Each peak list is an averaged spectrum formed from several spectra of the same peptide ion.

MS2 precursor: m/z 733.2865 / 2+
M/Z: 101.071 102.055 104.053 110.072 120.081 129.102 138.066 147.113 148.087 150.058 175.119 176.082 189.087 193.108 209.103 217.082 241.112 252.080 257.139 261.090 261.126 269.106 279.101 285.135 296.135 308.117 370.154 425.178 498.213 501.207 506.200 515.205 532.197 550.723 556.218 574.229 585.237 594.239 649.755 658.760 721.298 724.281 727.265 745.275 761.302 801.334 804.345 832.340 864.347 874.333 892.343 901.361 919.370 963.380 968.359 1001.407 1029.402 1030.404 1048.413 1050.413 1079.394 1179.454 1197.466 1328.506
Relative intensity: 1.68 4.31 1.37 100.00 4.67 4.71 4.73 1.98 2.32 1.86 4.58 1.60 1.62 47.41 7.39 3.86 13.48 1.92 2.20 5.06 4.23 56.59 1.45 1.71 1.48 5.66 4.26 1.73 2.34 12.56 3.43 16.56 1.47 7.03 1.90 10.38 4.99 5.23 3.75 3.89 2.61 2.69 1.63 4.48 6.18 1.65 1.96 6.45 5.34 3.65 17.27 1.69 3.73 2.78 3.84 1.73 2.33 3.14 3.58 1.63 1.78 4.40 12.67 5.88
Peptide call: HMTQSC(cam)FHASEM
Estimated confidence: 99%
Mods: carbamidomethylation on C6
Chemical formula: C59H88N18O20S3
Order not shown by the fragments: S5-C6
Explained peaks: 101.071: imm. Q, 102.055: imm. E, 104.053: imm. M, 110.072: imm. H, 120.081: imm. F, 150.058: y1, 189.087: SE-CO internal, 209.103: HA internal, 217.082: SE internal, 241.112: a2, 257.139: FH-CO internal, 261.090: y2-H2O, 269.106: b2, 279.101: y2, 285.135: FH internal, 296.135: HAS internal, 370.154: b3, 425.178: HASE internal, 498.213: b4, 506.200: b8-H2O++, 515.205: b8++, 532.197: SC(cam)FH internal, 550.723: b9++, 556.218: y5-H2O, 574.229: y5, 594.239: b10++, 649.755: b11-H2O++, 658.760: b11++, 721.298: y6, 724.281: precursor-H2O++, 727.265: b6-H2O, 745.275: b6, 864.347: a7, 874.333: b7-H2O, 892.343: b7, 968.359: y8, 1001.407: a8, 1029.402: b8, 1079.394: y9-NH3, 1179.454: y10-H2O, 1197.466: y10, 1328.506: y11

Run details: Source species: Escherichia coli. Fragmentation was carried out by HCD.